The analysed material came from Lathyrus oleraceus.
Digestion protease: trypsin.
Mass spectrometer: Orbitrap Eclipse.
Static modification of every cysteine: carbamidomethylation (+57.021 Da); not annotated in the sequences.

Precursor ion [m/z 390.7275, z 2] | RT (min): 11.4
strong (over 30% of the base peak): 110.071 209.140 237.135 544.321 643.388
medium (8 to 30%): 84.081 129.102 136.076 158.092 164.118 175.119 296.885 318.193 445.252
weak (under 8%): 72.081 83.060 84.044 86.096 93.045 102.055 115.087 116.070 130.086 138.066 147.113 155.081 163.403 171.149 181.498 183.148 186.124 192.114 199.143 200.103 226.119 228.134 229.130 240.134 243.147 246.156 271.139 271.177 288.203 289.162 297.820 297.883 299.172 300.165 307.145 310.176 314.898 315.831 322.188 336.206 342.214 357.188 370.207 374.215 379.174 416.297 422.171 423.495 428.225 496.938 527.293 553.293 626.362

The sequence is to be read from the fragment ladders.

Precursor (2+) at m/z 390.7275: neutral mass 779.440 Da.

The y-ion series, read from the C-terminus, with a start of 19.018 (water plus a proton):
y1 175.119: +156.101 = R
y2 246.156: +71.037 = A
y? 374.215: +128.059 = possibly Q, or A + G
y? 445.252: +71.037 = A
y? 544.321: +99.069 = V
y? 643.388: +99.067 = V
Final y -> MH+: 137.06 = H

b ions, from the N-terminus, starting at a proton (1.007):
b2 237.135: +236.128 = possibly H + V
b3 336.206: +99.071 = V

Partial sequence: HVVA{128.059}AR.

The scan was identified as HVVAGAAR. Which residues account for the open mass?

The gap of 128.059 is GA, calculated 128.059.
Peptide mass: 779.440 Da (calculated).

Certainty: 99%
Assignments: 72.08: immonium V; 110.07: immonium H; 158.09: y1-NH3; 171.15: VV-CO internal; 175.12: y1; 199.14: VV internal; 200.10: AGA internal; 209.14: a2; 228.13: VAG internal; 229.13: y2-NH3; 237.14: b2; 246.16: y2; 271.14: AGAA internal; 299.17: VAGA internal; 300.17: y3-NH3; 318.19: b3-H2O; 336.21: b3; 357.19: y4-NH3; 374.22: y4; 428.23: y5-NH3; 445.25: y5; 527.29: y6-NH3; 544.32: y6; 626.36: y7-NH3; 643.39: y7